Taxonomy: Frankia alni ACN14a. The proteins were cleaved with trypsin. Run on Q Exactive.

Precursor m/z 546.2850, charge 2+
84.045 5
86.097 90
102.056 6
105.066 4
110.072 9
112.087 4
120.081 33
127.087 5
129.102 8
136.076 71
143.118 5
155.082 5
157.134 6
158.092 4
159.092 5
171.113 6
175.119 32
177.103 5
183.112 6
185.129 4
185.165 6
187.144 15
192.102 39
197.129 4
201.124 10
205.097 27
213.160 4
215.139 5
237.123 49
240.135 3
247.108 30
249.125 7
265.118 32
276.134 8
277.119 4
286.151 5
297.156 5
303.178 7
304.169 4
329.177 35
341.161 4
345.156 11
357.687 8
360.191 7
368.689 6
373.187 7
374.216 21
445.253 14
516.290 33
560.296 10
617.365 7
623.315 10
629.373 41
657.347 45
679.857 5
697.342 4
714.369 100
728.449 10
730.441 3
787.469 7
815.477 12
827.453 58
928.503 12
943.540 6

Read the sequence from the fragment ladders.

For precursor m/z 546.2850 and charge 2+: neutral mass 1090.555 Da.

Here is the y series, read from the C-terminus and starting from water plus a proton (19.018):
y1 175.119: +156.101 = R
y2 303.178: +128.059 = Q
y3 374.216: +71.038 = A
y4 560.296: +186.080 = W
y5 657.347: +97.051 = P
y6 714.369: +57.022 = G
y7 827.453: +113.084 = L/I
y8 928.503: +101.050 = T
From the last y ion to the whole peptide (MH+): 163.06 = Y

The matched sequence, YTIGPWAQR, has a theoretical mass of 1090.556 Da. Telling L from I takes more than these masses.

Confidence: 99%
What each peak is: Imm-Q-NH3 at 84.05, Imm-L/I at 86.10, Imm-R-NH3 at 112.09, internal GP-CO at 127.09, Imm-Y at 136.08, internal IG-CO at 143.12, internal GP at 155.08, y1-NH3 at 158.09, Imm-W at 159.09, internal IG at 171.11, y1 at 175.12, internal TI-CO at 187.14, internal TI-H2O at 197.13, internal TI at 215.14, a2 at 237.12, b2-H2O at 247.11, b2 at 265.12, y2-NH3 at 286.15, y2 at 303.18, y5^2 at 329.18, internal GPW at 341.16, y6^2 at 357.69, b3-H2O at 360.19, y3 at 374.22, y4 at 560.30, y5 at 657.35, y6-NH3 at 697.34, y6 at 714.37, y7 at 827.45, y8 at 928.50
Looks chimeric with: FGASVLAAAAGR/2 at m/z 545.80, with b2 at 205.10, b3 at 276.13, y5 at 445.25, y6 at 516.29, y7 at 629.37, y9 at 815.48